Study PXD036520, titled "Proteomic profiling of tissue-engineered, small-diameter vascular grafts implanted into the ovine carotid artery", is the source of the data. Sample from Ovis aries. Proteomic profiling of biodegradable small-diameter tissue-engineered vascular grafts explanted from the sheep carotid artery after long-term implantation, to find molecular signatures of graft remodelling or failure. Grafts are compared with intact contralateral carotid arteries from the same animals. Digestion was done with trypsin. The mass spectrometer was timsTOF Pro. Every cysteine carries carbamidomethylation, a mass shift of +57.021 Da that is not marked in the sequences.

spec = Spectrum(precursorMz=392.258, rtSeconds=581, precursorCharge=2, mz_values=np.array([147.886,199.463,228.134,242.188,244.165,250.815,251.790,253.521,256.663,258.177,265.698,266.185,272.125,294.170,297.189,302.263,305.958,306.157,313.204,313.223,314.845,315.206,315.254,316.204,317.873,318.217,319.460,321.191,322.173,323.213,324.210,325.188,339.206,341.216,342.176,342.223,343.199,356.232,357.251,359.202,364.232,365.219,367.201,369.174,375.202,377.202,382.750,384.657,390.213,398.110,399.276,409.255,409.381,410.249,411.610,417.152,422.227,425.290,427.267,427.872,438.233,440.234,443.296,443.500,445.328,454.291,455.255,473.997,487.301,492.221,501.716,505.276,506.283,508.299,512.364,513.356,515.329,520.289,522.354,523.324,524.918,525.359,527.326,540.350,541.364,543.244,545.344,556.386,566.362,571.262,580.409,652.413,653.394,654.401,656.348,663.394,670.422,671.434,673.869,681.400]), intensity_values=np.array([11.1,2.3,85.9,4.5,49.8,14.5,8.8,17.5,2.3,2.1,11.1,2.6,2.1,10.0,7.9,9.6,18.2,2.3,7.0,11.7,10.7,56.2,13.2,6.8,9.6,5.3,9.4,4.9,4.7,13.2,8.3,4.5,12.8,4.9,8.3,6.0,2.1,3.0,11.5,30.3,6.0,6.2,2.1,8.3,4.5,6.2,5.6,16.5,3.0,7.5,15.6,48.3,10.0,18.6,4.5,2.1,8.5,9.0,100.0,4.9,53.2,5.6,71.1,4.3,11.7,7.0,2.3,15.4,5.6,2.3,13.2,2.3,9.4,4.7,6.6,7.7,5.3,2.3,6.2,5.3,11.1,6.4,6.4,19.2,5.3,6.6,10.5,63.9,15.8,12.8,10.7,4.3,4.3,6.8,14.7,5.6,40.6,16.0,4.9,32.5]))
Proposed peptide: LNIKAPK [tentative] / INIKAPK [tentative]
Leucine and isoleucine cannot be told apart here.
Explained peaks, taking the likeliest candidate: y2 244.165 | y3 315.206 | y4 443.296 | y5 556.386 | y6 670.422 | b2 228.134 | b3 341.216 | b5 540.350 | y3-H2O 297.189 | y6-NH3 653.394 | b3-H2O 323.213 | b5-NH3 523.324 | a3 313.223 | int. NIK 356.232 | int. NIKA 427.267